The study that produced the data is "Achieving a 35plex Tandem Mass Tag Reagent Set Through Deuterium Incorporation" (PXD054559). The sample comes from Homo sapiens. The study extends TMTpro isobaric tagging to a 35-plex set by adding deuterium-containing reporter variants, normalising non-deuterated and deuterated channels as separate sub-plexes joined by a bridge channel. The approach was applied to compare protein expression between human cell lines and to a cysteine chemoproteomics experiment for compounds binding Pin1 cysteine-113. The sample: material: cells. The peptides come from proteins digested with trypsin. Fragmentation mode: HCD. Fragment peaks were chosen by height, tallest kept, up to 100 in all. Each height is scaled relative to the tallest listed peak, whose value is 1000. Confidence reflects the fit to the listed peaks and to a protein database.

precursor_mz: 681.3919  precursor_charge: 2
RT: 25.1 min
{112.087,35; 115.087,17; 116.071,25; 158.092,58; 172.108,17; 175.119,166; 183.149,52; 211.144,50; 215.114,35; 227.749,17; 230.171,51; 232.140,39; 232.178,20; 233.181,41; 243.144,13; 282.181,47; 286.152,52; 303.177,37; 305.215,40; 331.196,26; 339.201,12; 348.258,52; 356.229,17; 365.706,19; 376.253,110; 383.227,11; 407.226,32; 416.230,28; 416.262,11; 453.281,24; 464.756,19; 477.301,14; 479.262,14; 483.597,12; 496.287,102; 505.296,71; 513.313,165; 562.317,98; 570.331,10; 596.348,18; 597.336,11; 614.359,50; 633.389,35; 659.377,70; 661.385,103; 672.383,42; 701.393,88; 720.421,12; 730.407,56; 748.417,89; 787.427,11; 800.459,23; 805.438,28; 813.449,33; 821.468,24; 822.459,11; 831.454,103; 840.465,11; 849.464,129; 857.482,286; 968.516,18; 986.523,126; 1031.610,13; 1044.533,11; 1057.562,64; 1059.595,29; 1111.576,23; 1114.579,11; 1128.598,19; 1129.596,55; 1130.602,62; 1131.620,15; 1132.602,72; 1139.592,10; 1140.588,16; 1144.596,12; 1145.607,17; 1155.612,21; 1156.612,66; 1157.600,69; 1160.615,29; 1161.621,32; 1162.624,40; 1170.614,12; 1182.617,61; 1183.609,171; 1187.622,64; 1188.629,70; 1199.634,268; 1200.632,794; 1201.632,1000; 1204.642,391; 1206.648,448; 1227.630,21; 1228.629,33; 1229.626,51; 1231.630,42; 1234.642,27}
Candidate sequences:
#1 [TMTpro]-AEGVSTPLAGR | 0.99
Molecular formula: C52[13C]7H101N15[15N]2O19 | Calculated mass: 1360.7635 Da | Precursor mass error: +4.2 ppm | Matched intensity: 34% | Cleavages seen: 10 of 10 | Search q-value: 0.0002 | From protein: Protein PML (PML, P29590) | Species: Homo sapiens | Observed mass: 1360.769 Da | Residues the ladder does not order: none
Fragment matches: y9 (857.482) | y1 (175.119) | y5 (513.313) | b6 (849.464) | y10 (986.523) | b1 (376.253) | b6-H2O (831.454) | b4 (661.385) | y5-NH3 (496.287) | b3 (562.317) | b5 (748.417) | y7 (701.393) | b2 (505.296) | y1-NH3 (158.092) | b5-H2O (730.407) | y3-NH3 (286.152) | a1 (348.258) | y6 (614.359) | PLA internal (282.181) | precursor-H2O(2+) (672.383) | intact tag (305.215) | y2 (232.140) | y3 (303.177) | y2-NH3 (215.114) | a4 (633.389) | Imm-R-NH3 (112.087) | b8 (1059.595) | a6 (821.468) | y8 (800.459) | y10-H2O (968.516) | y6-H2O (596.348) | a2 (477.301) | a8 (1031.610) | PLAG internal (339.201) | a5 (720.421) | y6-NH3 (597.336) | TPLA internal (383.227) | y9-NH3 (840.465) | y4 (416.262)